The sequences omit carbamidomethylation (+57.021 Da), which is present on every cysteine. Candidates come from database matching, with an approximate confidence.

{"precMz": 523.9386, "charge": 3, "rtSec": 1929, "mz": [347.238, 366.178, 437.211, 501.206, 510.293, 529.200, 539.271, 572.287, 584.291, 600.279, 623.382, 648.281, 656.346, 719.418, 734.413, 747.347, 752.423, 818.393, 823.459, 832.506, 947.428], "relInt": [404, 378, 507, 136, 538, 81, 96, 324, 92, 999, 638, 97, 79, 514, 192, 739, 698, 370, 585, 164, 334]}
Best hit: VHEAYFAELYLSK (secure)
Mods: none | Elemental formula: C75H108N16O21 | Matched intensity: 74% | Measured neutral mass: 1568.794 Da
Fragment annotation: 366.178 b_3; 437.211 b_4; 510.293 y_4; 572.287 a_5; 600.279 b_5; 623.382 y_5; 734.413 y_6-H2O; 747.347 b_6; 752.423 y_6; 823.459 y_7; 947.428 b_8

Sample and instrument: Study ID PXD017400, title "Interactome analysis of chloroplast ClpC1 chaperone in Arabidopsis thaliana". The sample derives from Arabidopsis thaliana. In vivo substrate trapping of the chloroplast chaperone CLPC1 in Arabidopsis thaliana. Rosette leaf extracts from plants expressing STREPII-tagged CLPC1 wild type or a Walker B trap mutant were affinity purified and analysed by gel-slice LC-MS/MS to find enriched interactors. Proteins were subjected to digestion with trypsin. Acquisition was done on Q Exactive.